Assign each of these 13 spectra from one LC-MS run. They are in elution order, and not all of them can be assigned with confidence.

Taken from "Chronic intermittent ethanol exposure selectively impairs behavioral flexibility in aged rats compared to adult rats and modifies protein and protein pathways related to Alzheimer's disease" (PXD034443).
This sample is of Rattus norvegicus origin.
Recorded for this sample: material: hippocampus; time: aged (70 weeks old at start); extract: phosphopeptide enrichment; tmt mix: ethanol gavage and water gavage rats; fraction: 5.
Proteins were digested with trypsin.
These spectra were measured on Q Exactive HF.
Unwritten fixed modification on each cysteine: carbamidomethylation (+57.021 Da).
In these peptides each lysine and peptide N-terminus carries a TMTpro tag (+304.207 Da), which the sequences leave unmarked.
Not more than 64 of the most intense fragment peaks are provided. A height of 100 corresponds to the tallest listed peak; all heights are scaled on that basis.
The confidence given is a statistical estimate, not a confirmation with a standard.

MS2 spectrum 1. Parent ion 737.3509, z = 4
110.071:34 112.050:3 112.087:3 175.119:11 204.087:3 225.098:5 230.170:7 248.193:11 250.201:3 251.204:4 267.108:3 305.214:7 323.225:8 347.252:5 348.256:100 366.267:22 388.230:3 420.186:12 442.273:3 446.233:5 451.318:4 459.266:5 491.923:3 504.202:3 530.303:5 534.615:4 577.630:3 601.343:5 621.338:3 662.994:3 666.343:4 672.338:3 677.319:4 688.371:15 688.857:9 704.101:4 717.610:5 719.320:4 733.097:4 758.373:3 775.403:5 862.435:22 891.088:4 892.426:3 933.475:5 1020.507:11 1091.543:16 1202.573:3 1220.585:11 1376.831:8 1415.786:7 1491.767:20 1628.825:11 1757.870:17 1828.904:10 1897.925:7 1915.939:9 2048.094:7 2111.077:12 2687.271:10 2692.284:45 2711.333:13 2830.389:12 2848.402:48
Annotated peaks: 110.07 = immonium H; 112.09 = immonium R-NH3; 175.12 = y1; 305.21 = cleaved tag; 388.23 = y4; 442.27 = b1; 459.27 = y5; 530.30 = y6; 601.34 = y7; 688.37 = y8; 733.10 = p-NH3++++; 758.37 = y9-NH3; 775.40 = y9; 862.44 = y10; 933.48 = y11; 1020.51 = y12; 1091.54 = y13; 1202.57 = y14-H2O; 1220.59 = y14; 1491.77 = b9-H3PO4; 1628.83 = b10-H3PO4; 1757.87 = b11-H3PO4; 1828.90 = b12-H3PO4; 1915.94 = b13-H3PO4
Leading candidate: HS[Phospho]DSGSDSKHEASASSSAAAAAAR (0.40); alternatively HSDSGS[Phospho]DSKHEASASSSAAAAAAR (0.20); alternatively HSDS[Phospho]GSDSKHEASASSSAAAAAAR (0.20); alternatively HSDSGSDS[Phospho]KHEASASSSAAAAAAR (0.20)
Same sequence; the site is what is uncertain.

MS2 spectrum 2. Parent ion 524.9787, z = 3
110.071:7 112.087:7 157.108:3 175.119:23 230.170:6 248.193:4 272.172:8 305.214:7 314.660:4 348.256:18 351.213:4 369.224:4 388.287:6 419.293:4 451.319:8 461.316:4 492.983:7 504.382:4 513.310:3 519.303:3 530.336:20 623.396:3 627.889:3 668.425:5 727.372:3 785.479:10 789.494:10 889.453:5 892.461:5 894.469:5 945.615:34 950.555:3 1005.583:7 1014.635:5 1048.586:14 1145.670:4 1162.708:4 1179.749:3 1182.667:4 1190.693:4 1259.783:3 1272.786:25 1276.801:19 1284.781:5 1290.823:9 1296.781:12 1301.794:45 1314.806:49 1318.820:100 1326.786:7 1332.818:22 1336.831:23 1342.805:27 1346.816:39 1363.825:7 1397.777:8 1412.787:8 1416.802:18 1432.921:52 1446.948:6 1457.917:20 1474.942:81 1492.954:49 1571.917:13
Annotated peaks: 112.09 = immonium R-NH3; 157.11 = y1-H2O; 175.12 = y1; 305.21 = cleaved tag; 314.66 = b2++; 461.32 = b1; 519.30 = p-NH3+++; 530.34 = b2-H3PO4; 945.62 = y6; 1014.64 = y7-H3PO4
Leading candidate: RS[Phospho]PGAIKR (0.90)

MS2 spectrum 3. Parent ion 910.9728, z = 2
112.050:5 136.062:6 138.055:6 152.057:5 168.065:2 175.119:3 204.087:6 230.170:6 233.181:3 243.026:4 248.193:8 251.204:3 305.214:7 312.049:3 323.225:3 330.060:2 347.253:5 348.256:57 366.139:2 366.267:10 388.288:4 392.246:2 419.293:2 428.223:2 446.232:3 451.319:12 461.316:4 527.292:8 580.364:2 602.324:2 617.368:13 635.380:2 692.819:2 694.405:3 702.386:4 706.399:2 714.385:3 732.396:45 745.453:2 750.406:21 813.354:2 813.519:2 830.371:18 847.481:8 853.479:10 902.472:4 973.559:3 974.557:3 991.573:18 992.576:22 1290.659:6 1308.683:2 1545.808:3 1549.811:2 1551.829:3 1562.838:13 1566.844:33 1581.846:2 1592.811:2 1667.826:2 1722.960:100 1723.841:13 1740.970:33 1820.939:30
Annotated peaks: 305.21 = cleaved tag; 451.32 = y1; 461.32 = b1; 580.36 = y2; 617.37 = b3-H3PO4; 694.41 = y3; 732.40 = b4-H3PO4; 813.35 = b4-NH3; 830.37 = b4; 973.56 = y6-H2O; 974.56 = y6-NH3; 991.57 = y6; 992.58 = y6 isotope; 1820.94 = p
Leading candidate: RSS[Phospho]DPSLNEK (0.70); alternatively RS[Phospho]SDPSLNEK (0.25)
Same sequence; the site is what is uncertain.

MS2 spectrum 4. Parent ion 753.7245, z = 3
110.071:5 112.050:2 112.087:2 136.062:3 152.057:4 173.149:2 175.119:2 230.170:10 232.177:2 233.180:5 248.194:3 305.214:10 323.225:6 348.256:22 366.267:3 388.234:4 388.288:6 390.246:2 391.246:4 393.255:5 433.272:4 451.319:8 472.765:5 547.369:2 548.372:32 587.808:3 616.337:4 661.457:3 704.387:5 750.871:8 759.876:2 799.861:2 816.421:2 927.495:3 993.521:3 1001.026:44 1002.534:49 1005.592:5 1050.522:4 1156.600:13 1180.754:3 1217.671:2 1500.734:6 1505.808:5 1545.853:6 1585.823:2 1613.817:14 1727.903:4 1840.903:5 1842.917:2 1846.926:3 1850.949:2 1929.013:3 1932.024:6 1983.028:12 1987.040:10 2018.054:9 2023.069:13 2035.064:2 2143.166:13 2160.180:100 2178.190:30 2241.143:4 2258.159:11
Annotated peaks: 112.09 = immonium R-NH3; 305.21 = cleaved tag; 433.27 = b1; 451.32 = y1; 472.77 = b6-H3PO4++; 548.37 = y2; 616.34 = b3-H3PO4; 661.46 = y3; 750.87 = b11-H3PO4++; 799.86 = b11++; 1005.59 = y6; 1156.60 = b8-H3PO4; 1217.67 = y8; 1500.73 = b11-H3PO4; 1545.85 = y11; 1613.82 = b12-H3PO4
Leading candidate: QNS[Phospho]ATRPDNTEIPK (0.90); alternatively QNSAT[Phospho]RPDNTEIPK (0.05)
Same sequence; the site is what is uncertain.

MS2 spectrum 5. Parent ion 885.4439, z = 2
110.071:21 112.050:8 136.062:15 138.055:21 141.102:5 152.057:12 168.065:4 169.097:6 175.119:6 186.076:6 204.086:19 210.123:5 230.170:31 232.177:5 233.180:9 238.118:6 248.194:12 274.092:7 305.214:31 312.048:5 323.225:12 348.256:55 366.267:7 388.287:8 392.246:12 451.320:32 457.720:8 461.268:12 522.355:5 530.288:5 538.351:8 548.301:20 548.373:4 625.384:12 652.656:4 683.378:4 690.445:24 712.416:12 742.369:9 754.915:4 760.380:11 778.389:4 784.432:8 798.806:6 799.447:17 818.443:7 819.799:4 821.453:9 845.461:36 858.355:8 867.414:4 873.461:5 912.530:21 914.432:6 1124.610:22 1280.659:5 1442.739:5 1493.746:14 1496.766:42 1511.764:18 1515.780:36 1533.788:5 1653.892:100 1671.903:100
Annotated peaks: 305.21 = cleaved tag; 392.25 = b1; 451.32 = y1; 461.27 = b2-H2O; 538.35 = y2; 548.30 = b3-H3PO4; 625.38 = y3; 712.42 = y4; 760.38 = b5-H3PO4; 799.45 = y5; 858.36 = b5; 873.46 = b6-H3PO4; 912.53 = y6; 1124.61 = y8; 1280.66 = y10-H3PO4
Leading candidate: SSS[Phospho]PDLSSSSK (0.65); alternatively SS[Phospho]SPDLSSSSK (0.35)
Same sequence; the site is what is uncertain.

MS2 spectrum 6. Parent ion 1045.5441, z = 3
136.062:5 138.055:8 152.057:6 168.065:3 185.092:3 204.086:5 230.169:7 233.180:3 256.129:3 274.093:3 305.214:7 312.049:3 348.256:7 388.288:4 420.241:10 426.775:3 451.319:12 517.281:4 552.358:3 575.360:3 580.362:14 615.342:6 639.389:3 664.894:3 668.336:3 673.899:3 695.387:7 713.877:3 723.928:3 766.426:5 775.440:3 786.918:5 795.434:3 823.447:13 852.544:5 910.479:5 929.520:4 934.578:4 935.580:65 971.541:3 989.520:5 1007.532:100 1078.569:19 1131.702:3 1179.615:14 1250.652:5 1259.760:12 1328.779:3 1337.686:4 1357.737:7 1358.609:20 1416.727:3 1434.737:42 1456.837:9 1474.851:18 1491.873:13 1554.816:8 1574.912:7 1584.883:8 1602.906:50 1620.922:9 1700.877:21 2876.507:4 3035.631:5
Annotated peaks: 185.09 = int(PS); 256.13 = int(PSA); 305.21 = cleaved tag; 420.24 = b1; 426.78 = b2++; 451.32 = y1; 517.28 = b3++; 580.36 = y2; 615.34 = b5++; 668.34 = int(PVQSQQ); 673.90 = b7-H3PO4++; 695.39 = y3; 713.88 = b7-H2O++; 766.43 = y4; 786.92 = b8++; 823.45 = y5; 852.54 = b2; 910.48 = y6; 929.52 = b12-H3PO4++; 935.58 = b3-H3PO4; 989.52 = y7-H2O; 1007.53 = y7; 1078.57 = y8; 1131.70 = b5-H3PO4; 1179.62 = y9; 1250.65 = y10; 1259.76 = b6-H3PO4; 1337.69 = y11; 1357.74 = b6; 1416.73 = y12-H2O; 1434.74 = y12; 1474.85 = b8-H3PO4; 1554.82 = b8-H2O; 1602.91 = b9-H3PO4; 1700.88 = b9
Leading candidate: DKT[Phospho]PVQSQQPSATAPSGADEK (0.99)

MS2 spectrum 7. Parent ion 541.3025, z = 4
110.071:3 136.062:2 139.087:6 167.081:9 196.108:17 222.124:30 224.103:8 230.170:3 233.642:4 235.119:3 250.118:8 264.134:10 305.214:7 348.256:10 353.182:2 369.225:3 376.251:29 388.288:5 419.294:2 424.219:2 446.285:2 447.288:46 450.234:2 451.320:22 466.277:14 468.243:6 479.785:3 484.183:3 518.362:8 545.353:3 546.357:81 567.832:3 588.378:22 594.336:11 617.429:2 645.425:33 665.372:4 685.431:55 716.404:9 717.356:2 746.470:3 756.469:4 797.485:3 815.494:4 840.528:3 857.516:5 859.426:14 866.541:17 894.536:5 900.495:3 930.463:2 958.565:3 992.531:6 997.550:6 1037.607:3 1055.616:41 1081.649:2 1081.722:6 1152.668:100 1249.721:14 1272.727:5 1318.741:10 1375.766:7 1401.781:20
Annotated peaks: 110.07 = immonium H; 235.12 = int(PH); 305.21 = cleaved tag; 348.26 = a1; 376.25 = b1; 419.29 = a2; 447.29 = b2; 451.32 = y1; 468.24 = int(PPTTA); 479.79 = y6++; 518.36 = a3; 546.36 = b3; 567.83 = y8-H2O++; 588.38 = y2; 617.43 = a4; 645.43 = b4; 685.43 = y3; 746.47 = b5; 756.47 = y4; 815.49 = b6-H3PO4; 857.52 = y5; 958.57 = y6; 1037.61 = y7-H2O; 1055.62 = y7; 1152.67 = y8; 1249.72 = y9; 1318.74 = y10-H3PO4
Leading candidate: AAVVTS[Phospho]PPPTTAPHK (0.99)

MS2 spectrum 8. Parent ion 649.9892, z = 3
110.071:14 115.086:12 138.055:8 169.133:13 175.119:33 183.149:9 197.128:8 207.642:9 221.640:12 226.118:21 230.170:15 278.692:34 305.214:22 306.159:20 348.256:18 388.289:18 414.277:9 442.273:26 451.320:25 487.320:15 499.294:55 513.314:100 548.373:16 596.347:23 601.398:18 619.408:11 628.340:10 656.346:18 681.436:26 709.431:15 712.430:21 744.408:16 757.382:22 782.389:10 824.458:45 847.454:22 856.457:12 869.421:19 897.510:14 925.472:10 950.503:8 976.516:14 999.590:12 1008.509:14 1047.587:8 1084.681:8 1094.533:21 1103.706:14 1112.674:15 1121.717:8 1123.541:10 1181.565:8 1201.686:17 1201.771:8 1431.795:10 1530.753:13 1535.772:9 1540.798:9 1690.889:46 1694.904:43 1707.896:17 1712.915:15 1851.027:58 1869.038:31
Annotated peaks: 110.07 = immonium H; 175.12 = y1; 221.64 = b1++; 305.21 = cleaved tag; 306.16 = y5-NH3++; 414.28 = a1; 442.27 = b1; 499.29 = b2; 513.31 = y4; 596.35 = b3; 628.34 = y5; 681.44 = a4; 709.43 = b4; 757.38 = y6; 824.46 = b5; 856.46 = y7; 925.47 = y8-H3PO4
Leading candidate: HGPLDTS[Phospho]VEDPQLR (0.95); alternatively HGPLDT[Phospho]SVEDPQLR (0.05)
Same sequence; the site is what is uncertain.

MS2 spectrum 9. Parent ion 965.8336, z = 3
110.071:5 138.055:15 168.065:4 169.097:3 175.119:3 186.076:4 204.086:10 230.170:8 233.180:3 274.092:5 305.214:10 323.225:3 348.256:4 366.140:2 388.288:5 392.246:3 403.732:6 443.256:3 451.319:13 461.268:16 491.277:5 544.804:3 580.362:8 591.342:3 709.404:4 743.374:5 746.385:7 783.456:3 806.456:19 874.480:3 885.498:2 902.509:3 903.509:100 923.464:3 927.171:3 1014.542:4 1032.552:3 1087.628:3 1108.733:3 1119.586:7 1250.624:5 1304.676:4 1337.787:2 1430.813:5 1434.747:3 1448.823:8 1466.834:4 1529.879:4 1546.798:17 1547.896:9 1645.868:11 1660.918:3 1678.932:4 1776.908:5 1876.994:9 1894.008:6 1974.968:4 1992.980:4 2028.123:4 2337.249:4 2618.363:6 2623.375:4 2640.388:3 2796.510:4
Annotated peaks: 305.21 = cleaved tag; 392.25 = b1; 403.73 = y4++; 443.26 = y5-H2O++; 451.32 = y1; 461.27 = b2-H3PO4; 544.80 = b4++; 580.36 = y2; 709.40 = y3; 806.46 = y4; 885.50 = y5-H2O; 903.51 = y5; 923.46 = b11-H2O++; 1014.54 = y6-H2O; 1032.55 = y6; 1119.59 = y7; 1250.62 = y8; 1304.68 = b6; 1448.82 = b8-H3PO4; 1546.80 = b8; 1547.90 = b9-H3PO4; 1645.87 = b9; 1678.93 = b10-H3PO4; 1776.91 = b10; 1974.97 = b12-H2O; 1992.98 = b12; 2337.25 = y15
Leading candidate: SS[Phospho]PKSEIEVMSEPPEEK (0.98)

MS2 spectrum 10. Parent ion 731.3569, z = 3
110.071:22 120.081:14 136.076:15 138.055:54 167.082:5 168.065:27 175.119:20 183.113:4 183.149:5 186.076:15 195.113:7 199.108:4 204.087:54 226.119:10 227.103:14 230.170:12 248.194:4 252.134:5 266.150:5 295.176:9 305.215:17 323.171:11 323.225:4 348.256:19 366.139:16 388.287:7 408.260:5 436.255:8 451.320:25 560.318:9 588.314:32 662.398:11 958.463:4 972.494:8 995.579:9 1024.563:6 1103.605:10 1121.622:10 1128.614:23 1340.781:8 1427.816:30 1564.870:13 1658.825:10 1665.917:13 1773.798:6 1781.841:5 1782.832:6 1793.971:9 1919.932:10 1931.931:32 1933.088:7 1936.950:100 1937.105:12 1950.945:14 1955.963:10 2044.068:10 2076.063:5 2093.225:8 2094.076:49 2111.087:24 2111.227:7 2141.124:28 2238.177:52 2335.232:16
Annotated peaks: 120.08 = immonium F; 175.12 = y1; 305.22 = cleaved tag; 408.26 = a1; 436.26 = b1; 1128.61 = y6; 1658.83 = y12-H3PO4; 1919.93 = b12-H3PO4
Leading candidate: MAGS[Phospho]AFDFENMKR (0.90)

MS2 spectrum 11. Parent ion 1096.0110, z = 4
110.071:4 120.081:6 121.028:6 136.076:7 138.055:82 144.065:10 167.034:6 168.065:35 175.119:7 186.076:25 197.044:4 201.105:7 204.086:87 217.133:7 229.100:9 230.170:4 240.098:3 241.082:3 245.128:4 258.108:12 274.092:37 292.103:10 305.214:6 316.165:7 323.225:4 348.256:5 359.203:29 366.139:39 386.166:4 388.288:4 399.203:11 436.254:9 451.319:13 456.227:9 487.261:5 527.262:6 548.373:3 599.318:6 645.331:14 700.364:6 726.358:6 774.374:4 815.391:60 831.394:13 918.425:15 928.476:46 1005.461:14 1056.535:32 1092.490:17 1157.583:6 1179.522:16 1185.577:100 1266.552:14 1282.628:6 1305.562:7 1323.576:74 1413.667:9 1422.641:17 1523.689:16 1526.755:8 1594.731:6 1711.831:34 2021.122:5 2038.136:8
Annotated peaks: 120.08 = immonium F; 136.08 = immonium Y; 175.12 = y1; 201.11 = int(PM-CO); 217.13 = int(PF-CO); 229.10 = int(PM); 240.10 = int(QE-H2O); 245.13 = int(PF); 258.11 = int(QE); 305.21 = cleaved tag; 316.17 = int(PFA); 359.20 = y3; 386.17 = int(QEQ); 436.25 = b1; 456.23 = int(PMLN); 487.26 = y4; 527.26 = int(PMLNA); 599.32 = b2; 645.33 = y6; 700.36 = b3; 774.37 = y7; 815.39 = b4; 831.39 = y8; 918.43 = y9; 928.48 = b5; 1005.46 = y10; 1056.54 = b6; 1092.49 = y11; 1157.58 = a7; 1179.52 = y12; 1185.58 = b7; 1266.55 = y13; 1282.63 = b8; 1305.56 = y14-H2O; 1323.58 = y14; 1413.67 = b9; 1422.64 = y15; 1523.69 = y16; 1526.76 = b10; 1594.73 = y17; 1711.83 = b12
Leading candidate: MYTDIQEPMLNAAQEQFGGNPFATVGSSSSSGEGTQPSR (0.99)

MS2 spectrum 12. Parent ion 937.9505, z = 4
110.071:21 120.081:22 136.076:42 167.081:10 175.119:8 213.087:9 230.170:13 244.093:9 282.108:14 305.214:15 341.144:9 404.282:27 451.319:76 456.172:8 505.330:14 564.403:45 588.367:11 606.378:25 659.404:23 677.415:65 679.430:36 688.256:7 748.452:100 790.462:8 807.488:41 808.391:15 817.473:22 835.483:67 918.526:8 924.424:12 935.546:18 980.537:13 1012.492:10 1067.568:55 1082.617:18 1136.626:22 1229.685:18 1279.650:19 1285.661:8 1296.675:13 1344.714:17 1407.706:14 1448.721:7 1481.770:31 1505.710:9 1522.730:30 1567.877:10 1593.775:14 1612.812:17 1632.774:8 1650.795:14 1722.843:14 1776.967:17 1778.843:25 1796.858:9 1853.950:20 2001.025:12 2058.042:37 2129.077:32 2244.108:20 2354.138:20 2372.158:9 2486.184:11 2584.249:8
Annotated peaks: 110.07 = immonium H; 120.08 = immonium F; 136.08 = immonium Y; 213.09 = int(PD); 244.09 = int(DQ); 305.21 = cleaved tag; 341.14 = int(PDQ); 404.28 = b1; 451.32 = y1; 456.17 = int(PDQD); 505.33 = b2; 564.40 = y2; 588.37 = b3-H2O; 606.38 = b3; 659.40 = b4-H2O; 677.42 = b4; 679.43 = y3; 748.45 = b5; 790.46 = y4-NH3; 807.49 = y4; 817.47 = b6-H2O; 835.48 = b6; 918.53 = y5-NH3; 935.55 = y5; 980.54 = b7-H2O; 1067.57 = b8-H3PO4; 1082.62 = y6; 1229.69 = y7; 1279.65 = b10-H3PO4; 1344.71 = y8; 1407.71 = b11-H3PO4; 1481.77 = y9; 1522.73 = b12-H3PO4; 1593.78 = b13-H3PO4; 1612.81 = y10; 1650.80 = b14-H3PO4; 1722.84 = y11-H2O; 1853.95 = y12; 2001.03 = y13; 2058.04 = y14; 2129.08 = y15; 2244.11 = y16; 2354.14 = y17-H2O; 2372.16 = y17; 2584.25 = y19
Leading candidate: VTTAASYS[Phospho]PDQDAGFLQMHDFFQQDLK (0.98)

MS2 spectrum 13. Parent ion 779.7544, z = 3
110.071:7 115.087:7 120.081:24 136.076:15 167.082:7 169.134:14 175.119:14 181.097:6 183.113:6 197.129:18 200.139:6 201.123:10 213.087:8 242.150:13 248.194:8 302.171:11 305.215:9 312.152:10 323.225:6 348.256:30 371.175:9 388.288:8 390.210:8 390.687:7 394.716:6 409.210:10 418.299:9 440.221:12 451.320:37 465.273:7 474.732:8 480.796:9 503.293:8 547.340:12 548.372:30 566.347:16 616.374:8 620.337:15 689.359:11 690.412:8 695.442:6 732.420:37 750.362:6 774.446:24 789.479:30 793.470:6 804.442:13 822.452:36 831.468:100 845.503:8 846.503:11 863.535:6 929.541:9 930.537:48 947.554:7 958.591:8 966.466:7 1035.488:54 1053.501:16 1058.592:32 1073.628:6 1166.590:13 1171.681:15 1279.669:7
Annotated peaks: 175.12 = y1; 305.22 = cleaved tag; 390.21 = y4; 503.29 = y5; 616.37 = y6; 620.34 = b2; 774.45 = y8; 831.47 = y9; 930.54 = y10; 966.47 = b5; 1035.49 = b6-H2O; 1053.50 = b6; 1058.59 = y11; 1166.59 = b7; 1171.68 = y12; 1279.67 = b8
Leading candidate: WECVSSILQVGGTIIGSAR (0.99)